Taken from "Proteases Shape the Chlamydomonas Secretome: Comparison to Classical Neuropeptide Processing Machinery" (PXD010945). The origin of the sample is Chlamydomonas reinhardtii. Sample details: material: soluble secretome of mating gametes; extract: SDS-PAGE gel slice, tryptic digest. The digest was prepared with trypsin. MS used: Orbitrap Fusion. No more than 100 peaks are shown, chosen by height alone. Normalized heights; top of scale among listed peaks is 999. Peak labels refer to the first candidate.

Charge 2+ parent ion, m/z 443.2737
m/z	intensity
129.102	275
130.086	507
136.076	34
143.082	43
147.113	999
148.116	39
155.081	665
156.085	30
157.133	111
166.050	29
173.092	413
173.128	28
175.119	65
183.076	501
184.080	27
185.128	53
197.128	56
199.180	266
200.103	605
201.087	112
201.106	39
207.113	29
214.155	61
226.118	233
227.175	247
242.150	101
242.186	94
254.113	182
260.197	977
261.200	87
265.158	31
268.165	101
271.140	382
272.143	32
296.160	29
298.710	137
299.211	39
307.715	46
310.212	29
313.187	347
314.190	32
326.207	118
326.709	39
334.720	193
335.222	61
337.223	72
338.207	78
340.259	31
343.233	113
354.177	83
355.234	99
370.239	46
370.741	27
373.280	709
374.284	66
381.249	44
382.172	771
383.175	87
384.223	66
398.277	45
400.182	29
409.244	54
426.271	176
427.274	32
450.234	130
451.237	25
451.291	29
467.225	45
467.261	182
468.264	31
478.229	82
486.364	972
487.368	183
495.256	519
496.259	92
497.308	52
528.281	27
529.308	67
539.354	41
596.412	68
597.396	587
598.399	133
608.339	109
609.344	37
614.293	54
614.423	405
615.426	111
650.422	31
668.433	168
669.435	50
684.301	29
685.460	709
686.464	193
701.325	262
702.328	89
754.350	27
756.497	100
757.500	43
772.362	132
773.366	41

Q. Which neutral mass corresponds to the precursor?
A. The neutral mass is 884.533 Da, from (m/z − 1.00728) × 2.

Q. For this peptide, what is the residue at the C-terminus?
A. Lysine [K].

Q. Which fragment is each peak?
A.
y1-H2O 129.10
y1-NH3 130.09
internal-AA 143.08
y1 147.11
y1 isotope 148.12
a2 173.09
b2-H2O 183.08
b2-H2O isotope 184.08
internal-II-CO 199.18
internal-AQ 200.10
b2 201.09
internal-AQ isotope 201.11
internal-QI-CO 214.16
internal-II 227.18
internal-QI 242.15
y2-H2O 242.19
b3-H2O 254.11
y2 260.20
y2 isotope 261.20
internal-AAQ 271.14
internal-AAQ isotope 272.14
y5^2 307.72
internal-AQI 313.19
internal-AQI isotope 314.19
y6-NH3^2 334.72
y6-NH3^2 isotope 335.22
internal-III 340.26
y6^2 343.23
internal-QII 355.23
y7-NH3^2 370.24
y7-NH3^2 isotope 370.74
y3 373.28
y3 isotope 374.28
b4-H2O 382.17
b4-H2O isotope 383.18
internal-AAQI 384.22
b4 400.18
internal-AQII 426.27
internal-AQII isotope 427.27
y4 486.36
y4 isotope 487.37
b5-H2O 495.26
b5-H2O isotope 496.26
y5-NH3 597.40
y5-NH3 isotope 598.40
b6-H2O 608.34
b6-H2O isotope 609.34
y5 614.42
y5 isotope 615.43
y6-NH3 668.43
y6-NH3 isotope 669.44
y6 685.46
y6 isotope 686.46
y7 756.50
y7 isotope 757.50

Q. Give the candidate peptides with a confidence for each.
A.
1. EAAQIIIK (secure)

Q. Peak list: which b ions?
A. b2 and b4.